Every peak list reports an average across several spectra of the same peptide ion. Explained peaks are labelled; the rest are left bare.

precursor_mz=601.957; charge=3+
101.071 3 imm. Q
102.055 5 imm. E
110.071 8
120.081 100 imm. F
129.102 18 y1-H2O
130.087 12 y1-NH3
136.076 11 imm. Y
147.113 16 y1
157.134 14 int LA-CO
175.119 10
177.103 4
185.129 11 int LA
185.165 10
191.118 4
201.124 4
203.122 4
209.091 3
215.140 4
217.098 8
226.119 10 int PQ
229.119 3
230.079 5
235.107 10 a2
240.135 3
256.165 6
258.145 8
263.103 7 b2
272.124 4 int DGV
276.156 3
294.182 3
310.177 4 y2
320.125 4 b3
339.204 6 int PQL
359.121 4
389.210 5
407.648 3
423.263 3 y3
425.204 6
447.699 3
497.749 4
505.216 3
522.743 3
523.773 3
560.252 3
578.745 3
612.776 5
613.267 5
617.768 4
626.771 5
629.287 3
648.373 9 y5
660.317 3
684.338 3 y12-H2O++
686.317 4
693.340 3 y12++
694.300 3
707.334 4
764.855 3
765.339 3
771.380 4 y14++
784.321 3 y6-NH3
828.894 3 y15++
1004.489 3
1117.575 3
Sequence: FDGVLASELADPQLYK plus a potassium ion in place of a proton (+37.956 Da), site not determined (almost certain, 99%)
Species: Escherichia coli

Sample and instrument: Sample source (organism): Escherichia coli. The peptide ions were fragmented by HCD.